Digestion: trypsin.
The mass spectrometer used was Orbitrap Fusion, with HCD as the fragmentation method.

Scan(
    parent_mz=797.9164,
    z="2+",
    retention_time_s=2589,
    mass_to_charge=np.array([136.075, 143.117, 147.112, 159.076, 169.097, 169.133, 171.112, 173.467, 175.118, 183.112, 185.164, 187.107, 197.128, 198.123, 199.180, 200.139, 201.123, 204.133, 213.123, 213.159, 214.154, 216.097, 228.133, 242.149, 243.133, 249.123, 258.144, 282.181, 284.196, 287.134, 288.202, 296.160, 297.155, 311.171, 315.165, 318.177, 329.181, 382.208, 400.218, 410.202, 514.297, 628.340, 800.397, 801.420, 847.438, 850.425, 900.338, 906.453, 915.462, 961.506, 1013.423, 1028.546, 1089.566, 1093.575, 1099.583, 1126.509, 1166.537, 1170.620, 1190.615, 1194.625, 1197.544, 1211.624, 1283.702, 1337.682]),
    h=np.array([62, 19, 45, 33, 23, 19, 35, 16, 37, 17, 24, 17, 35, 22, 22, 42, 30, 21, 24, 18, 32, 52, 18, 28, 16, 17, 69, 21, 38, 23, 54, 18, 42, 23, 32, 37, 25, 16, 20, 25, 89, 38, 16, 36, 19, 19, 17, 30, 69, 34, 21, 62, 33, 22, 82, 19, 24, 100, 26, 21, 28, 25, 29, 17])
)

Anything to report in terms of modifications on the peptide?
Nope.

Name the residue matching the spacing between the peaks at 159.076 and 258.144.
The spacing comes out at 99.068. That corresponds to valine (V), residue mass 99.068.

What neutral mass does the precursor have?
1593.818 Da, obtained as 2 × (m/z − 1.00728).

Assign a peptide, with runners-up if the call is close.
- TGVFTGAYAVNPVNGK: 99%

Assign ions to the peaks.
- y1 +K, 147.112
- y2 +G, 204.133
- y3 +N, 318.177
- y5 +PV, 514.297
- y6 +N, 628.340
- y9 +YAV, 961.506
- y11 +GA, 1089.566
- y12 +T, 1190.615
- y13 +F, 1337.682
- b2 +TG, 159.076
- b3 +V, 258.144
- y2-NH3, 187.107
- y4-NH3, 400.218
- int VNP, 311.171
- int AVNP, 382.208
- Imm-Y, 136.075

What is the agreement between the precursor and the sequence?
Taking 797.9148 as the calculated m/z, the error equals +2.0 ppm.

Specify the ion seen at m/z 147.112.
The peak at m/z 147.112 is y1: the last residue (K), charge 1+.

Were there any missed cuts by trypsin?
No missed sites.

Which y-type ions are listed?
y1, y2, y3, y5, y6, y9, y11, y12 and y13.